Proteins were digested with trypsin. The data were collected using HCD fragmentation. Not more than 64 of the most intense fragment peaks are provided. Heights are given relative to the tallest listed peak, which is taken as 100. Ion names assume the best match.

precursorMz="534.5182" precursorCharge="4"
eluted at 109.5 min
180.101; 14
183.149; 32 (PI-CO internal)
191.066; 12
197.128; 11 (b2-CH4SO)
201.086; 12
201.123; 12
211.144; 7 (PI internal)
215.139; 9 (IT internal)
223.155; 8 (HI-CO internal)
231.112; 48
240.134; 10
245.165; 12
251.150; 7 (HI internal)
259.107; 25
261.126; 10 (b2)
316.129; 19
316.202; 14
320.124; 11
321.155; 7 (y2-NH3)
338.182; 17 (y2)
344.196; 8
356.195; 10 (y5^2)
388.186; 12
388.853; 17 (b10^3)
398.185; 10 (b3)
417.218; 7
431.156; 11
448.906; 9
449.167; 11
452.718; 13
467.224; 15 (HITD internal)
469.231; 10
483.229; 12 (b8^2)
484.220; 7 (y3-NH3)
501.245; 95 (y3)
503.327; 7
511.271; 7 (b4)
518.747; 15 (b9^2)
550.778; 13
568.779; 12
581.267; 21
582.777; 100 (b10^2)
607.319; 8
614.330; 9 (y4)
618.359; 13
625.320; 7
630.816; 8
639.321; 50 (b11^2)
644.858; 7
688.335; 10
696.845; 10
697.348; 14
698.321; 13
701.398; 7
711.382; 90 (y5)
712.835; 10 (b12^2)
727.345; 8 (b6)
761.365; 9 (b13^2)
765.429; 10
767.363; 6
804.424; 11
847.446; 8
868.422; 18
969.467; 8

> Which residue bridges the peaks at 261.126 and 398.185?
The distance between the peaks is 137.059, which fits the residue mass of histidine (H), 137.059.

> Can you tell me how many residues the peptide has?
17 residues in total.

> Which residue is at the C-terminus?
R = arginine.

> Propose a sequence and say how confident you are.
{"LM[Oxidation]HITDTHAQLM[Oxidation]PIYYR": "99%"}

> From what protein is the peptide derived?
Sulfur oxidation protein SoxB (soxB, Q8KDM5), residues 77 to 93.

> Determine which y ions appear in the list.
y2, y3, y4 and y5.